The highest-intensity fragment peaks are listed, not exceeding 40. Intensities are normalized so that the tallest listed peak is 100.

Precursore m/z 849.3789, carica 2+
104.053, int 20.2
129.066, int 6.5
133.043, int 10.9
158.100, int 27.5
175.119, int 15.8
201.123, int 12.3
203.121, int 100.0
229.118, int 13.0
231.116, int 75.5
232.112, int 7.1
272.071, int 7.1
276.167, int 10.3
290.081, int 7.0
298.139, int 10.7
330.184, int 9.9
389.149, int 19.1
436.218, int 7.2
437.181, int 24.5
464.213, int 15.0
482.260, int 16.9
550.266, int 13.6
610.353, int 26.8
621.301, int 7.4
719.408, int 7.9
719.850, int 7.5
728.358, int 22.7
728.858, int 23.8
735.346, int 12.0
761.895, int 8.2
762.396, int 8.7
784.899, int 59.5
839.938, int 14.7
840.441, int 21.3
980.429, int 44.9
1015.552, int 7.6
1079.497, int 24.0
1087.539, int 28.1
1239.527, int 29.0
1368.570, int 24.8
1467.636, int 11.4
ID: MVVEC(cam)VMNN(deam)AIC(cam)TR
Estimated confidence: 50%
Runners-up: something unlisted 50%
Peak identities: 203.121 [a2], 231.116 [b2], 980.429 [y8], 1239.527 [y10], 1368.570 [y11], 1079.497 [y9], 104.053 [imm(M)], 389.149 [int VEC(cam)], 175.119 [y1], 229.118 [int VE], 201.123 [int VE-CO], 735.346 [y6], 1467.636 [y12], 133.043 [imm(C(cam))], 276.167 [y2], 330.184 [b3], 272.071 [int EC(cam)-H2O], 290.081 [int EC(cam)]

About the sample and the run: Taxonomy: Rattus norvegicus. Experimental condition: method: nanoLC-MS/MS, data-dependent acquisition, label-free. Proteins were subjected to digestion with trypsin.